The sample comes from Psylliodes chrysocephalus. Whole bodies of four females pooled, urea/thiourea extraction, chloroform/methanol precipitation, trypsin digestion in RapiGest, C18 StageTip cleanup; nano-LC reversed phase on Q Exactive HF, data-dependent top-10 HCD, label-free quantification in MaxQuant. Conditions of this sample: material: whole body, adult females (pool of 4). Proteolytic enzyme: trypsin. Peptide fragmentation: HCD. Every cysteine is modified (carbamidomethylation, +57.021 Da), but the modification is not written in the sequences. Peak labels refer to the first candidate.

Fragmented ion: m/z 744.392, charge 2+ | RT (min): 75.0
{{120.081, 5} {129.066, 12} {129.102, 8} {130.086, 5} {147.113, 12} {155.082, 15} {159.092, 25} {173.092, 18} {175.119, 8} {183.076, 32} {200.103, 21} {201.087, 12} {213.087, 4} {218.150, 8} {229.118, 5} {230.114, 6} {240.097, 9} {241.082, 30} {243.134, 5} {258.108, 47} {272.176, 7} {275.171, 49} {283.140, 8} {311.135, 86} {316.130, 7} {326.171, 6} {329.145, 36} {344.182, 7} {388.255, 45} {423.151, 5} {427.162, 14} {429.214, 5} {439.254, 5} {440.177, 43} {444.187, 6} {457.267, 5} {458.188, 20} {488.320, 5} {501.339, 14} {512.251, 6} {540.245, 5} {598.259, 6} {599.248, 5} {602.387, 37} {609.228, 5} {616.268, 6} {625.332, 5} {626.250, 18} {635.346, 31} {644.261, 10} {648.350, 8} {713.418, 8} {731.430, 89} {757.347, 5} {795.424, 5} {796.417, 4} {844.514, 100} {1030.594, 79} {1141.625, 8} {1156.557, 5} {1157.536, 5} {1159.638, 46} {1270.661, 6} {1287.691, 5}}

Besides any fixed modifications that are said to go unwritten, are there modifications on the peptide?
The answer is no.

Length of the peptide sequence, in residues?
13 residues.

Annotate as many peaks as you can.
147.113 → y1 +K
218.150 → y2 +A
275.171 → y3 +G
388.255 → y4 +L
501.339 → y5 +I
602.387 → y6 +T
731.430 → y7 +E
844.514 → y8 +I
1030.594 → y9 +W
1159.638 → y10 +E
1287.691 → y11 +Q
201.087 → b2 +EA
329.145 → b3 +Q
458.188 → b4 +E
644.261 → b5 +W
757.347 → b6 +I
129.102 → y1-H2O
130.086 → y1-NH3
713.418 → y7-H2O
1141.625 → y10-H2O
1270.661 → y11-NH3
635.346 → y11-H2O++
183.076 → b2-H2O
311.135 → b3-H2O
440.177 → b4-H2O
173.092 → a2
616.268 → a5
129.066 → internal GA
200.103 → internal AQ
230.114 → internal QE-CO
240.097 → internal QE-H2O
243.134 → internal IE
258.108 → internal QE
316.130 → internal EW
326.171 → internal IET-H2O
344.182 → internal IET
429.214 → internal EWI
444.187 → internal QEW
457.267 → internal IETI
159.092 → imm. W

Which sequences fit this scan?
EAQEWIETILGAK
Confidence: 99%
Not ruled out: none

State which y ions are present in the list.
y1, y2, y3, y4, y5, y6, y7, y8, y9, y10 and y11.

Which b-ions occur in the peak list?
b2, b3, b4, b5 and b6.